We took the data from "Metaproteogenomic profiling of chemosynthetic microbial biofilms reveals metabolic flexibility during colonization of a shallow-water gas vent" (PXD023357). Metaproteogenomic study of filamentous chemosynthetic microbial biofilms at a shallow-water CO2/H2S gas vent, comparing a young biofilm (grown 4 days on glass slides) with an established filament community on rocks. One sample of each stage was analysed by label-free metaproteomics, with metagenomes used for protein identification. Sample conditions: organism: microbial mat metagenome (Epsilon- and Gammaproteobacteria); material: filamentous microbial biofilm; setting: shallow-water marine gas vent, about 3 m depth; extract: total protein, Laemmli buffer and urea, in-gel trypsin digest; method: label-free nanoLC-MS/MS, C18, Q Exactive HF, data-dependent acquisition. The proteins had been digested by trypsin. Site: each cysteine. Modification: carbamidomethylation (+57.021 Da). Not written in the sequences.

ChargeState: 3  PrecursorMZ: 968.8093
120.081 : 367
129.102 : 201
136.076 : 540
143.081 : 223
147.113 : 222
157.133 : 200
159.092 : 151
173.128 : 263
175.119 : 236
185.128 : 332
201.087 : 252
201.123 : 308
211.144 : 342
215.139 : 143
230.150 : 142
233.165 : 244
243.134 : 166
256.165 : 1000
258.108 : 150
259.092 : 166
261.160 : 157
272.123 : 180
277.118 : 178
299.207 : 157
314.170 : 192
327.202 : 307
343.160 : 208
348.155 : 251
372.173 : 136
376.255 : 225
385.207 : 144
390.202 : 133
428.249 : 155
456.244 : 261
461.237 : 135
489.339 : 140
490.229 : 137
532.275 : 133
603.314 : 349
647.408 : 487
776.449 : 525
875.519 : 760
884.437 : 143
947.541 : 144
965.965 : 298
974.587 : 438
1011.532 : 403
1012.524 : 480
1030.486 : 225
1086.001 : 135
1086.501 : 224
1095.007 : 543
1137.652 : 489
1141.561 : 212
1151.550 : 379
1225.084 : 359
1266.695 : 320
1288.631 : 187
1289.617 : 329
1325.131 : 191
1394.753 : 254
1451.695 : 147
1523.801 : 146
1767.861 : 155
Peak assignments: 120.081 is imm F | 129.102 is y1-H2O | 136.076 is imm Y | 143.081 is b2 | 147.113 is y1 | 157.133 is internal AL-CO | 185.128 is internal AL | 201.087 is internal AE | 215.139 is internal TI | 230.150 is internal TK | 233.165 is internal FI-CO | 243.134 is internal IE | 256.165 is b3 | 258.108 is internal EQ | 259.092 is internal EE | 261.160 is internal FI | 277.118 is internal EF | 299.207 is a4 | 314.170 is internal LAE | 327.202 is b4 | 348.155 is internal AEF | 376.255 is y3 | 385.207 is internal ALAE | 390.202 is internal EFI | 428.249 is a5 | 456.244 is b5 | 461.237 is internal LAEF | 489.339 is y4 | 603.314 is b6 | 647.408 is y6 | 776.449 is y7 | 875.519 is y8 | 884.437 is y15(2+) | 965.965 is y16(2+) | 974.587 is y9 | 1030.486 is y17(2+) | 1086.001 is y18-H2O(2+) | 1086.501 is y18-NH3(2+) | 1095.007 is y18(2+) | 1137.652 is y10 | 1151.550 is y19(2+) | 1225.084 is y20(2+) | 1266.695 is y11 | 1289.617 is y21(2+) | 1325.131 is y22(2+) | 1394.753 is y12 | 1523.801 is y13 | 1767.861 is y15
Interpretation: AALAEFIEEYDEEQEYVVEGTITKK - 0.99
Mods: none; Molecular formula: C130H198N28O47; Mass error: +3.3 ppm; Intensity explained: 79%; Backbone bonds with an ion: 20 of 24; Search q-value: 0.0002; Measured neutral mass: 2903.406 Da; Residues whose order the peaks leave open: D11-E12, G20-T21, T23-K24